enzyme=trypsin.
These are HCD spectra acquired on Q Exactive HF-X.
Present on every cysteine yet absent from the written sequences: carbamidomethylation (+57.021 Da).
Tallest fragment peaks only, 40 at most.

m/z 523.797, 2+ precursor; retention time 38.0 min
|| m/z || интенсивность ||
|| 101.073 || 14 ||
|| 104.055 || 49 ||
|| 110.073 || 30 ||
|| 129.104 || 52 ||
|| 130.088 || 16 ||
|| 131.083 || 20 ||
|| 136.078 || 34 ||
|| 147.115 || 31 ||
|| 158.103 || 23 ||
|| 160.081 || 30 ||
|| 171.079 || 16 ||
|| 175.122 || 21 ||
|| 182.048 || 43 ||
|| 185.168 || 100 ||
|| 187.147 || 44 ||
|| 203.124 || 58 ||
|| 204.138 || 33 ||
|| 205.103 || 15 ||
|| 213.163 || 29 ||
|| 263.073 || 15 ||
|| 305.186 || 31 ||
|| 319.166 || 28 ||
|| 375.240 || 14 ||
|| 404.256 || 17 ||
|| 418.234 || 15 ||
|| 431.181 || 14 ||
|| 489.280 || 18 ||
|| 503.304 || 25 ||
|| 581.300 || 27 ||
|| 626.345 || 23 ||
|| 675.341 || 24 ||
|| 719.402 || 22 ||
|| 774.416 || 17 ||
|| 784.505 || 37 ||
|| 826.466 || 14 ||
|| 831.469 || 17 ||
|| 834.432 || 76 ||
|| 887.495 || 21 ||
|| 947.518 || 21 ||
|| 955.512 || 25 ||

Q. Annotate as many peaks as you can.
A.
129.104  y1-H2O
130.088  y1-NH3
147.115  y1
185.168  a2
204.138  y2
213.163  b2
305.186  y3
404.256  y4
431.181  int(DTDV)
719.402  y7
834.432  y8
947.518  y9

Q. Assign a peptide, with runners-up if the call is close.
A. VLDTDVVTGK
ID confidence: 99%
Next best: none in contention

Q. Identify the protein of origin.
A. L,D-transpeptidase/peptidoglycan binding protein (MX635_02865, A0AAW8RAK9, Carnobacterium divergens), residues 354 to 363 (shared; other genes: 1).